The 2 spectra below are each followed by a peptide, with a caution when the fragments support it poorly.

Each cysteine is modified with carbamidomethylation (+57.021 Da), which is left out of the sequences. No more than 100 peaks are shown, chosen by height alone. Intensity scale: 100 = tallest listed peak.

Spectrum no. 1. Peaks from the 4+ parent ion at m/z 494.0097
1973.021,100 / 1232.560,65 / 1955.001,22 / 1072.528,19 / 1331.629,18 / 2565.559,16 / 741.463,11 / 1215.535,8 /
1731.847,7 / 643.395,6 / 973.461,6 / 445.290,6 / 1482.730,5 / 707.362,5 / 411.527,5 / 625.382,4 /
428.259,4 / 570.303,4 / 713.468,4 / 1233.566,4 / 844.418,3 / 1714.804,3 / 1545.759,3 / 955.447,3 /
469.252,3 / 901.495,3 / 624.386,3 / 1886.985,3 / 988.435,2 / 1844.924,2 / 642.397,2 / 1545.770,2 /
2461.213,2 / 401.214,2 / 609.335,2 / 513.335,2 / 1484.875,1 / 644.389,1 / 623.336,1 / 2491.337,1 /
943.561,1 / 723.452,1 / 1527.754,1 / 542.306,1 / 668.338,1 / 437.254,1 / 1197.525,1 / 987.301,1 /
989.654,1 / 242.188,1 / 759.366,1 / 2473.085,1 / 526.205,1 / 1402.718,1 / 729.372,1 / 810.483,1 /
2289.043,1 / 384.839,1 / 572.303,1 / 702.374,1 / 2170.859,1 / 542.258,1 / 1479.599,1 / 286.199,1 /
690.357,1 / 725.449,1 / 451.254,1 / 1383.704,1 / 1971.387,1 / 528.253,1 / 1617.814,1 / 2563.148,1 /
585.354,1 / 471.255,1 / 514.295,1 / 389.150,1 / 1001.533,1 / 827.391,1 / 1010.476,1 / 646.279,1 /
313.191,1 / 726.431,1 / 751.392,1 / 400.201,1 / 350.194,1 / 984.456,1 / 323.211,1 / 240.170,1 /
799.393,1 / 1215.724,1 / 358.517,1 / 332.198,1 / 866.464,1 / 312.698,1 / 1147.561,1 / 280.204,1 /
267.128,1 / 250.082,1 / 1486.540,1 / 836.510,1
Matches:
  KLWK[hydroxyisobutyryl]VCVEHHTFFR	fairly confident
Assignments:
  242.19 b2
  312.70 b4-H2O²⁺
  313.19 b4-NH3²⁺
  389.15 int CVE
  411.53 y9³⁺
  451.25 b6²⁺
  469.25 y3
  526.21 int CVEH
  528.25 y8-NH3²⁺
  570.30 y4
  624.39 b4-H2O
  642.40 b4
  707.36 y5
  713.47 a5
  723.45 b5-H2O
  741.46 b5
  827.39 y6-NH3
  844.42 y6
  901.50 b6
  955.45 y7-H2O
  973.46 y7
  1072.53 y8
  1215.54 y9-NH3
  1232.56 y9
  1233.57 y9 M+1
  1331.63 y10
  1527.75 y11-H2O
  1545.76 y11
  1714.80 y12-NH3
  1731.85 y12
  1844.92 y13
  1973.02 parent

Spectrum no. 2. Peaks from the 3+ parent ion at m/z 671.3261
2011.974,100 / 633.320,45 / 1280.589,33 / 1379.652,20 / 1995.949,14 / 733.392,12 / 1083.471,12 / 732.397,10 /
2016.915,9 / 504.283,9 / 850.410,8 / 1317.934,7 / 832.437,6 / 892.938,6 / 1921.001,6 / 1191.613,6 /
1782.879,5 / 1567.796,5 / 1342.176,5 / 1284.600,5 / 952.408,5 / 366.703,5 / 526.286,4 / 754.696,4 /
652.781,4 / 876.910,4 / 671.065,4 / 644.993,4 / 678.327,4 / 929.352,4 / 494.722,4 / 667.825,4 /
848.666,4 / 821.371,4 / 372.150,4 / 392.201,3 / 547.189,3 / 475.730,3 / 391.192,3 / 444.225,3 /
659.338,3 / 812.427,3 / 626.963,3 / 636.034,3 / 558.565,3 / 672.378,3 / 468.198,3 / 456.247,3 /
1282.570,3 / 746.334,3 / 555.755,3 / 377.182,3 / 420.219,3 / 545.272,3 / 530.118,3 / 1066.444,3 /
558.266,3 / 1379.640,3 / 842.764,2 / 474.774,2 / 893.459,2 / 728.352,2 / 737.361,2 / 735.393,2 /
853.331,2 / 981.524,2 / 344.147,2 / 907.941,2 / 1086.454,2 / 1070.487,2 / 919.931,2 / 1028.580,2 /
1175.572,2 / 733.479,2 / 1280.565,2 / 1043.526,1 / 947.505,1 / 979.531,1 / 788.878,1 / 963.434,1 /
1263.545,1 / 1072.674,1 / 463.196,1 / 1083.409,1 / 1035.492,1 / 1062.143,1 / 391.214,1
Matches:
  KDVDEAYMNK[hydroxyisobutyryl]VELESR	tentative
Assignments:
  344.15 int VDE
  366.70 y6²⁺
  391.19 y3
  468.20 b8-NH3²⁺
  504.28 y4
  633.32 y5
  732.40 y6
  746.33 b12-NH3²⁺
  821.37 b7
  952.41 b8
  1043.53 y8-NH3
  1066.44 b9
  1191.61 y9
  1263.55 b10-NH3
  1280.59 b10
  1379.65 b11
  2011.97 parent

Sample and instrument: Origin (species): Mus musculus. Protease for the digest: trypsin. The data come from timsTOF Pro. The software merged each recognised isotope cluster into one peak at charge 1.